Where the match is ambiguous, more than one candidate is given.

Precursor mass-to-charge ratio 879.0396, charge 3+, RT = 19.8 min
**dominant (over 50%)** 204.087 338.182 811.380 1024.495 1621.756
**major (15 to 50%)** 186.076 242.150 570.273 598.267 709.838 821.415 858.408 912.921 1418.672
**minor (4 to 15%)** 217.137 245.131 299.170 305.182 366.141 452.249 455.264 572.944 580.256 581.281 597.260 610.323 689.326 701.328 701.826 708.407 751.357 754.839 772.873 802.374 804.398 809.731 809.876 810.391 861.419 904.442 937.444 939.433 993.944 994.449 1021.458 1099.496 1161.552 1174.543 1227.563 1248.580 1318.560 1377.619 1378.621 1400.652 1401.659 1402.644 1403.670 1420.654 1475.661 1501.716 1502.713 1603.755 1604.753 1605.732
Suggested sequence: IMESHPN[+1216.4229]GTFSAK
Certainty: highly likely
Molecular formula: C107H171N19O55S
Theoretical neutral mass: 2634.0889 Da
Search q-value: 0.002
Precursor neutral mass: 2634.097 Da
Stretches of unproven order: I1-M2, E3-H5, P6-N7, G8-T9, S11-K13
Peak assignments: y3+ (305.182), y4+ (452.249), y6+ (610.323), y8+ (821.415), y11+ (1174.543), b2+ (245.131), b5+ (598.267), y8-NH3+ (804.398), b5-H2O+ (580.256), a2+ (217.137), a5+ (570.273), ox HexNAc-H2O (186.076), ox HexNAc (204.087), ox HexHexNAc (366.141), Y0++ (709.838), Y1++ (811.380), Y2++ (912.921), Y3++ (993.944), Y0+ (1418.672), Y1+ (1621.756), Y3++ iso1 (994.449)

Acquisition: Protein digestion was performed with trypsin. Which instrument and fragmentation? Q Exactive and HCD.